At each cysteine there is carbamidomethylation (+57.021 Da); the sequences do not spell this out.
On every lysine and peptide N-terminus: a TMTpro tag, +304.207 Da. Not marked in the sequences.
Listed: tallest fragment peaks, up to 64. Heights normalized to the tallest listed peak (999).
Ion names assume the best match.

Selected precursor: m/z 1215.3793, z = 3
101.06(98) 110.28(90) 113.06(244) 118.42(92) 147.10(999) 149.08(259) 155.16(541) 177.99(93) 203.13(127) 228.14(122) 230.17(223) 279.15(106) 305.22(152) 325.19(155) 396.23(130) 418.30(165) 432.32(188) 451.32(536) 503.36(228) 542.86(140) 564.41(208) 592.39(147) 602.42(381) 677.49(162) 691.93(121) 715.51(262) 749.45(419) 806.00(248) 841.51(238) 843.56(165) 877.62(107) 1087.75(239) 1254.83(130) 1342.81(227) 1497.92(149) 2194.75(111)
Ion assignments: y1 +K at 451.32; b4++ at 542.86; b5++ +V at 592.39; b6 +A at 1254.83; b8++ +AG at 691.93; b9++ +D at 749.45; b10++ +L at 806.00; b11++ +A at 841.51; IGG internal at 228.14; PIN internal at 325.19; APIN internal at 396.23; tag ion at 305.22
Assignment: KLAYVAAGDLAPINAFIGGLAAQEVMK (0.90)
Modified residues: only the fixed ones; Explained intensity: 32%; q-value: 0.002; Source protein: Ubiquitin-like modifier-activating enzyme 1 (Uba1, Q02053); Residues: 385-411; Organism: Mus musculus; Precursor neutral mass: 3643.116 Da

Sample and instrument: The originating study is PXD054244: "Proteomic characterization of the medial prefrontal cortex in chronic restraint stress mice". Origin (species): Mus musculus. Conditions of this sample: material: medial prefrontal cortex. Peptides were produced with trypsin as the protease. The instrument used was Orbitrap Fusion Lumos.